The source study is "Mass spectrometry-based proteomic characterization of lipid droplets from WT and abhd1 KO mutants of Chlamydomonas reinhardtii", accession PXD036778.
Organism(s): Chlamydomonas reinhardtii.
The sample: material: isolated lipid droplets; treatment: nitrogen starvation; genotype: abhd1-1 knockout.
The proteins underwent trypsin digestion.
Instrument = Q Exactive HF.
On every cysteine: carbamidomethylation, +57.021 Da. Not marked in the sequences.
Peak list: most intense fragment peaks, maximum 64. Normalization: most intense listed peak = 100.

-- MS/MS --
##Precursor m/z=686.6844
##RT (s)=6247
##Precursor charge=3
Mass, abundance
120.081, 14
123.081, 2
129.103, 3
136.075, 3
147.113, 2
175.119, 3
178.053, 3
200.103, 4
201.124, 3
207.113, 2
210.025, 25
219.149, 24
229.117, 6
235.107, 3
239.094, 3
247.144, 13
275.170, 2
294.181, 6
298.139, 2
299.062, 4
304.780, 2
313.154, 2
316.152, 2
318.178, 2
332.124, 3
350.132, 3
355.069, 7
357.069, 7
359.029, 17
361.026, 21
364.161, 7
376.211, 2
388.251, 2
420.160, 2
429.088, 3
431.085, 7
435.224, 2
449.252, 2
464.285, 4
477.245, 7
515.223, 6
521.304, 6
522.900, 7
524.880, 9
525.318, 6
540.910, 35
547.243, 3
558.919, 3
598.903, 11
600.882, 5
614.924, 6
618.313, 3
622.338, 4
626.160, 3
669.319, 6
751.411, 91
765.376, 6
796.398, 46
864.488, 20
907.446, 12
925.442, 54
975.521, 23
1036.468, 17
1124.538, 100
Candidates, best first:
1. IDSFLTESSDVLPEHIQK (90%)
Modified residues: none; Molecular formula: C91H144N22O32; Monoisotopic mass: 2057.0317 Da; Precursor error: -0.2 ppm; Bond coverage: 8 of 17; Measured neutral mass: 2057.031 Da
What each peak is:
- 751.411: y6
- 864.488: y7
- 120.081: imm. F
- 364.161: int. PEH
- 477.245: int. LPEH
- 229.117: b2
- 525.318: y4
- 350.132: int. DSF
- 618.313: y11-NH3^2
- 201.124: a2
- 129.103: y1-H2O
- 332.124: int. DSF-H2O
- 147.113: y1
- 316.152: b3
- 376.211: y6^2
- 298.139: b3-H2O
- 275.170: y2
- 388.251: y3